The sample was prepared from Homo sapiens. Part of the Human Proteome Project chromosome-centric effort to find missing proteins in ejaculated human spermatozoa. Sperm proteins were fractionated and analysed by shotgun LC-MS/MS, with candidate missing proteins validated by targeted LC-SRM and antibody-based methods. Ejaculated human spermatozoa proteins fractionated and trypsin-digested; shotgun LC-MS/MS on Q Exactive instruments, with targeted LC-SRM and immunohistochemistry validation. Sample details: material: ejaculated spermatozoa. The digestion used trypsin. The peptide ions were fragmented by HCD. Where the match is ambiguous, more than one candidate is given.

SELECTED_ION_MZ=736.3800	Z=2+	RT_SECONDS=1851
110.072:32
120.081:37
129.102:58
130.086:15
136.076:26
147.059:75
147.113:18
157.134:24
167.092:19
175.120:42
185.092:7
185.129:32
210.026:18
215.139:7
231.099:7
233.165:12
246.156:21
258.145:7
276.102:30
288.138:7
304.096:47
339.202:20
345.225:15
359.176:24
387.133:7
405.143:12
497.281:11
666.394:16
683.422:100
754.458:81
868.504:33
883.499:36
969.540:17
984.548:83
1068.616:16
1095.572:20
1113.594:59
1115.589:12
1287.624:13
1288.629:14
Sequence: [Carbamyl]-ALMETEAPLQVAR 99%
PTMs: carbamylation on the N-terminus
Molecular formula: C62H106N18O21S
Precursor error: -3.1 ppm
Matched intensity: 46%
Source protein: Tektin-3 (TEKT3, Q9BXF9)
Position in protein: 184-196
Taxon: Homo sapiens
Measured neutral mass: 1470.745 Da
Assignments: 175.120 = y1; 231.099 = int(ET); 246.156 = y2; 339.202 = int(PLQ); 345.225 = y3; 359.176 = b3; 666.394 = y6-NH3; 683.422 = y6; 754.458 = y7; 883.499 = y8; 984.548 = y9; 1095.572 = y10-H2O; 1113.594 = y10